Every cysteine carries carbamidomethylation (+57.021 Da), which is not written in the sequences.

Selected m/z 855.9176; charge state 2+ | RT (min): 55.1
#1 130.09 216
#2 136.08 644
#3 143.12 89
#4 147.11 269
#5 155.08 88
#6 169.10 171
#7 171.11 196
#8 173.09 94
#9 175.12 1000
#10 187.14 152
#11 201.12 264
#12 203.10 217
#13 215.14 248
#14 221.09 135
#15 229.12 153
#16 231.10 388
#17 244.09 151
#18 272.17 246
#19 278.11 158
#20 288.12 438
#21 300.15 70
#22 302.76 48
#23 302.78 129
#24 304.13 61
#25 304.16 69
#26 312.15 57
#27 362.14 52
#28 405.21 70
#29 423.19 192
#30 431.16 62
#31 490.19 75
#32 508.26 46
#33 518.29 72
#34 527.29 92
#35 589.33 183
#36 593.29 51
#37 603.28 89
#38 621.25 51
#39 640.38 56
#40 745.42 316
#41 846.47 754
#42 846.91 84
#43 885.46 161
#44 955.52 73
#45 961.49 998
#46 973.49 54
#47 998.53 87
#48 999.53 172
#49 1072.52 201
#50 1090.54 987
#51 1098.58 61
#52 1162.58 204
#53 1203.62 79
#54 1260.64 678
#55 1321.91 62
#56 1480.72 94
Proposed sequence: TEGYGLEN(+0.98)TGVALTER
P(correct): 0.99
Elemental formula: C72H115N19O29 | Theoretical neutral mass: 1709.8108 Da | Precursor mass error: +5.7 ppm | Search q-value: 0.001 | Residues the ladder does not order: T1-E2, G10-V11
Peak labels: {"175.12": "y1", "304.16": "y2", "405.21": "y3", "518.29": "y4", "589.33": "y5", "745.42": "y7", "846.47": "y8", "961.49": "y9", "1090.54": "y10", "1203.62": "y11", "1260.64": "y12", "1480.72": "y14", "231.10": "b2", "288.12": "b3", "1072.52": "y10-H2O", "490.19": "b5-H2O", "603.28": "b6-H2O", "203.10": "a2", "846.91": "p-H2O++", "143.12": "internal GL-CO", "171.11": "internal GL", "187.14": "internal LT-CO", "215.14": "internal LT", "221.09": "internal GY", "278.11": "internal GYG", "300.15": "internal GLE", "136.08": "imm Y"}

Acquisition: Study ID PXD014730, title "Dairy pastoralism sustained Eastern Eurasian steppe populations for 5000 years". Sample details: organism: Homo sapiens (ancient); material: dental calculus; extract: demineralized, SP3 protein extraction. Digested with trypsin. The measurements were made on Q Exactive.